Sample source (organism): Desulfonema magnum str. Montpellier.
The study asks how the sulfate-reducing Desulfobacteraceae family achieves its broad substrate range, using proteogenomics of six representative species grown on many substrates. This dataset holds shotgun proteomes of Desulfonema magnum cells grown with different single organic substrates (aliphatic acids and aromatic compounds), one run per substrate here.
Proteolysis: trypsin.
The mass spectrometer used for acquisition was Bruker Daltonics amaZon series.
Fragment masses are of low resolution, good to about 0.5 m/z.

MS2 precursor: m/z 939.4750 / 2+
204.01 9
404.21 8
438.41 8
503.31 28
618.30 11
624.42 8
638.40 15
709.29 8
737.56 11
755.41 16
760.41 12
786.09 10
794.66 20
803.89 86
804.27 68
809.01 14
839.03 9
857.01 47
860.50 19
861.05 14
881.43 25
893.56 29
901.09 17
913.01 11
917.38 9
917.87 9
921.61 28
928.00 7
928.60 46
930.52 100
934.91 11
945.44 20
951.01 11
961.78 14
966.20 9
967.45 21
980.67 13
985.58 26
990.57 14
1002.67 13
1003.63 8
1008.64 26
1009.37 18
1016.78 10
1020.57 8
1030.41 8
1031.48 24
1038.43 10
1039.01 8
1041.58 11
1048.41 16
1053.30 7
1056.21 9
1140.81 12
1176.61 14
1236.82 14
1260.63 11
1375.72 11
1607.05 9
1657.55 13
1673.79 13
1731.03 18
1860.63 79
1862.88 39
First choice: GTLPSWLDDFKDGWLK
Posterior probability: 0.99
Precursor error: -0.3 ppm
Explained intensity: 36%
Bonds covered: 8 of 15
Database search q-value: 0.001
Organism: Desulfonema magnum
Order not shown by the fragments: G1-T2, P4-W6, F10-K11, G13-K16
Annotation: y4 (503.31) | y5 (618.30) | y7 (893.56) | y8 (1008.64) | y10 (1236.82) | y13 (1607.05) | y13++ (803.89) | y14++ (860.50) | b7 (755.41) | b9 (985.58) | b11 (1260.63) | b12 (1375.72) | y8-H2O (990.57) | b5-H2O (438.41) | b6-H2O (624.42) | b7-H2O (737.56) | b9-H2O (967.45) | precursor-H2O++ (930.52)